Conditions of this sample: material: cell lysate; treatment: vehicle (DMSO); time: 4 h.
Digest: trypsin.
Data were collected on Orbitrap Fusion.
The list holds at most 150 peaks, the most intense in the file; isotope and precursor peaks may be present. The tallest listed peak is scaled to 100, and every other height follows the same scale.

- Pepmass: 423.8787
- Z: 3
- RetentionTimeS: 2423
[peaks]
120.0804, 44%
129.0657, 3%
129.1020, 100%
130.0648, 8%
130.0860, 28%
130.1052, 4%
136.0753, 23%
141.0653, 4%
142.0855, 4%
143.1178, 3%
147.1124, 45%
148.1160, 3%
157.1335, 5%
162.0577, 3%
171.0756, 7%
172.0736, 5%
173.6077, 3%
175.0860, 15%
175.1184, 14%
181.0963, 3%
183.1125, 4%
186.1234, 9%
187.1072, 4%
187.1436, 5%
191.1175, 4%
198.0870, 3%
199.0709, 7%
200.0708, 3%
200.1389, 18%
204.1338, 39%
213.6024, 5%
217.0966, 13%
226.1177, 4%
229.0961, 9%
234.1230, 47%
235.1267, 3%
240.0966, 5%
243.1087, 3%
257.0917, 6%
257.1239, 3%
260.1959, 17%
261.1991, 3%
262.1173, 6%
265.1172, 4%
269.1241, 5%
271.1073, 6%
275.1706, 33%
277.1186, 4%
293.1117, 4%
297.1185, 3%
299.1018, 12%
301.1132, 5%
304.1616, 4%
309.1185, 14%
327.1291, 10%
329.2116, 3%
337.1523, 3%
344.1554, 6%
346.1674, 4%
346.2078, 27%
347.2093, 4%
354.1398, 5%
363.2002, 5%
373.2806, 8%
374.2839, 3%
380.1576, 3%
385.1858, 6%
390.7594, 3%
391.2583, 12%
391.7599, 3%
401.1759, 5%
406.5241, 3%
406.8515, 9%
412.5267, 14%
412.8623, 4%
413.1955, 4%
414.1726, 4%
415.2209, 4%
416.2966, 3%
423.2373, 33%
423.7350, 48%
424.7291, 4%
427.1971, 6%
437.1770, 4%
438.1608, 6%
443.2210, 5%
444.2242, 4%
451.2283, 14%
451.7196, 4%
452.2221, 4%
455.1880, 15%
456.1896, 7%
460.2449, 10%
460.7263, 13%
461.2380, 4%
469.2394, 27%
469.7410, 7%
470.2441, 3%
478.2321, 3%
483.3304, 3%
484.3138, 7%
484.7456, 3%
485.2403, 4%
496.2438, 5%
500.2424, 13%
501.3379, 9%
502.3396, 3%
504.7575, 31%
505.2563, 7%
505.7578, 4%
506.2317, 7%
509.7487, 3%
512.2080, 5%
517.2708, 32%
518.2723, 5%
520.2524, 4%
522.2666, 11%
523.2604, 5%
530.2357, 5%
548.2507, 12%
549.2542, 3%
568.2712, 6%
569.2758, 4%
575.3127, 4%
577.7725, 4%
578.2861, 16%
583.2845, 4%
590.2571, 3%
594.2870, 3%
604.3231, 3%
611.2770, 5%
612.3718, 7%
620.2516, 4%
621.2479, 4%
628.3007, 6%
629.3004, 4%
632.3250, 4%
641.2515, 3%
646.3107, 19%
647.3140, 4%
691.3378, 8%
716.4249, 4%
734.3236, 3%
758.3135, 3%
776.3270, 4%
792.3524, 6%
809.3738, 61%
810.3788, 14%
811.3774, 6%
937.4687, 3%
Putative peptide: NFAKYEGNAAGK, 0.99
PTMs: none
Precursor error: -0.5 ppm
Backbone bonds with an ion: 11 of 11
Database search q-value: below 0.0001
Residues the ladder does not order: none
Fragment matches: 147.1124 (y1); 204.1338 (y2); 275.1706 (y3); 346.2078 (y4); 173.6077 (y4²⁺); 460.2449 (y5); 517.2708 (y6); 646.3107 (y7); 809.3738 (y8); 937.4687 (y9); 469.2394 (y9²⁺); 504.7575 (y10²⁺); 578.2861 (y11²⁺); 262.1173 (b2); 129.1020 (y1-H2O); 130.0860 (y1-NH3); 186.1234 (y2-H2O); 187.1072 (y2-NH3); 443.2210 (y5-NH3); 500.2424 (y6-NH3); 628.3007 (y7-H2O); 460.7263 (y9-NH3²⁺); 496.2438 (y10-NH3²⁺); 234.1230 (a2); 129.0657 (AG internal); 200.1389 (AK internal); 243.1087 (GNA internal); 257.1239 (NAA internal); 265.1172 (YE-CO internal); 293.1117 (YE internal); 301.1132 (EGN internal); 347.2093 (FAK internal); 363.2002 (AKY internal); 120.0804 (Imm-F); 136.0753 (Imm-Y); 130.1052 (y1-H2O M+1); 148.1160 (y1 M+1); 235.1267 (a2 M+1); 469.7410 (y9²⁺ M+1); 470.2441 (y9²⁺ M+2); 505.2563 (y10²⁺ M+1); 505.7578 (y10²⁺ M+2); 518.2723 (y6 M+1); 629.3004 (y7-H2O M+1); 647.3140 (y7 M+1); 810.3788 (y8 M+1); 811.3774 (y8 M+2)